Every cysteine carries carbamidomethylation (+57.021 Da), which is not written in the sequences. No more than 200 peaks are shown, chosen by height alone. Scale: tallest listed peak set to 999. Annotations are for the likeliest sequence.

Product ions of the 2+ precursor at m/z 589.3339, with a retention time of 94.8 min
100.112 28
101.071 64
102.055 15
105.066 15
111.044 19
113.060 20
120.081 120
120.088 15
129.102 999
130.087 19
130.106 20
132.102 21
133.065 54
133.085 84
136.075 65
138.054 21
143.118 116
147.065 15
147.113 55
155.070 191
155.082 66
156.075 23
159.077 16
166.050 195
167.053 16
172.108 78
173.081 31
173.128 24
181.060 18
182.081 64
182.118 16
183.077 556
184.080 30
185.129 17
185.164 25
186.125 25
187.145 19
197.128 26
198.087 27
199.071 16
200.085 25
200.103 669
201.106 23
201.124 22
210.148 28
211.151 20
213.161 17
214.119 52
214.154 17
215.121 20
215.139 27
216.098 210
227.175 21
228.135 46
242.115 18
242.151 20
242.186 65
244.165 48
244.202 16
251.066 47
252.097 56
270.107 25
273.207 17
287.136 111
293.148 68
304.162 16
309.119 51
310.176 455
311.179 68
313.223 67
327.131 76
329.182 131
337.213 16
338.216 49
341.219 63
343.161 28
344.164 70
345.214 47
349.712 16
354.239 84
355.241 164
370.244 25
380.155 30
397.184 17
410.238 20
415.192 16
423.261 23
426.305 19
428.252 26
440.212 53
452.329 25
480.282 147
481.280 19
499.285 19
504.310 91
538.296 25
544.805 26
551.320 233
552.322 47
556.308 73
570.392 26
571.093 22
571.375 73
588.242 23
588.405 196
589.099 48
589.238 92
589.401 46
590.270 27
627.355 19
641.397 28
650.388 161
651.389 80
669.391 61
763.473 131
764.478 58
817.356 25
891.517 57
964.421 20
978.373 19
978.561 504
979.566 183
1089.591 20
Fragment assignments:
Q immonium: 101.071
Y immonium: 136.075
a2: 172.108
y1: 182.081
b2-NH3: 183.077
b2-NH3 M+1: 184.080
int. LV-CO: 185.164
int. QS-H2O: 198.087
b2: 200.103
b2 M+1: 201.106
int. LV: 213.161
int. QL-CO: 214.154
int. QS: 216.098
int. VAG: 228.135
int. QL: 242.151
int. IK: 242.186
b3-NH3: 270.107
b3: 287.136
y2-NH3: 293.148
y2: 310.176
y2 M+1: 311.179
int. SQL: 329.182
int. QLV: 341.219
int. AGIK: 370.244
b4-H2O: 397.184
b4: 415.192
y3: 423.261
int. SQLV: 428.252
y4: 480.282
y10-H2O 2+: 544.805
y5: 551.320
y5 M+1: 552.322
y6: 650.388
y6 M+1: 651.389
y7: 763.473
y7 M+1: 764.478
y9: 978.561
y9 M+1: 979.566
y10-NH3: 1089.591
Call: AQSQLVAGIKY
Confidence: 0.99
Mods: none; Formula: C53H88N14O16; Theoretical neutral mass: 1176.6503 Da; Mass error: +2.5 ppm; Intensity explained: 50%; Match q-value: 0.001; Organism: Homo sapiens; Order not fixed by the main ion series: A1-Q2

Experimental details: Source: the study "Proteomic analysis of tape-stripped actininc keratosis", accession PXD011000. Biological source: Homo sapiens. Conditions of this sample: material: skin stratum corneum (tape strip); clinical group: normal skin. Protease: trypsin. For these measurements the instrument was Q Exactive and fragmentation was done by HCD.